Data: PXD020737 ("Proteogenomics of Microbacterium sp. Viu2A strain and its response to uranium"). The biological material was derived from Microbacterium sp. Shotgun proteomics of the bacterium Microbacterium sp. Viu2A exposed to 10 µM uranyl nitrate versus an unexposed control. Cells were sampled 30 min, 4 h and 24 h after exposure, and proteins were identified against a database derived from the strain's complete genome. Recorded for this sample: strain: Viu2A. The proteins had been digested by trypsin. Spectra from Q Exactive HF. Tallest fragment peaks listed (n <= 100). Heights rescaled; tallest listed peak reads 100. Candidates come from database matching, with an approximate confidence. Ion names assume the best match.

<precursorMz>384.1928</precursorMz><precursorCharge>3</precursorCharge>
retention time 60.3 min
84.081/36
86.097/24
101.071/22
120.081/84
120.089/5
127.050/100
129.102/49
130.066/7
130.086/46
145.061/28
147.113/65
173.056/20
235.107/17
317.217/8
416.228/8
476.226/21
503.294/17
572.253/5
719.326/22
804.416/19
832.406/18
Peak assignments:
147.11 y1
317.22 y3
503.29 y4
416.23 y7^2
173.06 b2
129.10 y1-18
130.09 y1-17
145.06 a2
476.23 int(DFGR)
84.08 imm K-17
86.10 imm L/I
120.08 imm F
Sequence: GDFGRDWGLK
Confidence: 99%
PTMs: none
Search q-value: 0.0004
Order taken from the database: G1-D2, G4-D6, G8-L9